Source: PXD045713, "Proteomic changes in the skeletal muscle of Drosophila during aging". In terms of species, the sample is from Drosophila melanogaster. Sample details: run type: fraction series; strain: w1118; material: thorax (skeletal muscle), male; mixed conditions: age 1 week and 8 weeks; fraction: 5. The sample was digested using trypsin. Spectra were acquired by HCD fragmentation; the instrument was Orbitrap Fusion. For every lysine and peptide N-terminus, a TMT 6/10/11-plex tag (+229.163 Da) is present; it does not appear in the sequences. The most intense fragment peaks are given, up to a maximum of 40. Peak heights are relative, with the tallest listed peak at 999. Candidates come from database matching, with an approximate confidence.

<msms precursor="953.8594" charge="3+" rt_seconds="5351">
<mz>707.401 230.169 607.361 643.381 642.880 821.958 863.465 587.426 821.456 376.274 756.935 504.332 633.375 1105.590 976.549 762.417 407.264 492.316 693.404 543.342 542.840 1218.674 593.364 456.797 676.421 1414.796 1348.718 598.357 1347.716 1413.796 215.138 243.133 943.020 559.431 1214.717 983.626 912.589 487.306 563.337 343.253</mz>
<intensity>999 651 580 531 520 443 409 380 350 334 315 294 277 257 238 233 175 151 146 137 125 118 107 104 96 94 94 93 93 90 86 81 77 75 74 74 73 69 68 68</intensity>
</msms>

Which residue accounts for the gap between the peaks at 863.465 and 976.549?
The spacing comes out at 113.084. That corresponds to leucine or isoleucine (L/I), residue mass 113.084.

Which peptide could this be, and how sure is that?
KPEVATEAEVEIELTEEQK
Assignment confidence: near certain

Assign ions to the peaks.
215.138 [internal LT], 230.169 [whole tag], 243.133 [internal EI], 376.274 [y1], 407.264 [b3 2+], 456.797 [b4 2+], 487.306 [y2-NH3], 492.316 [b5 2+], 504.332 [y2], 542.840 [b6 2+], 543.342 [b6 2+ 13C], 559.431 [a1], 587.426 [b1], 598.357 [b7-H2O 2+], 607.361 [b7 2+], 633.375 [y3], 642.880 [b8 2+], 643.381 [b8 2+ 13C], 707.401 [b9 2+], 756.935 [b10 2+], 762.417 [y4], 821.456 [b11 2+], 821.958 [b11 2+ 13C], 863.465 [y5], 912.589 [b4], 976.549 [y6], 983.626 [b5], 1105.590 [y7], 1218.674 [y8], 1347.716 [y9], 1348.718 [y9 13C], 1413.796 [b9], 1414.796 [b9 13C]

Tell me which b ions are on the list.
b1, b3, b4, b5, b6, b7, b8, b9, b10 and b11.

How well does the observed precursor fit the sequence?
The m/z calculates to 953.8650, so the error is -5.9 ppm.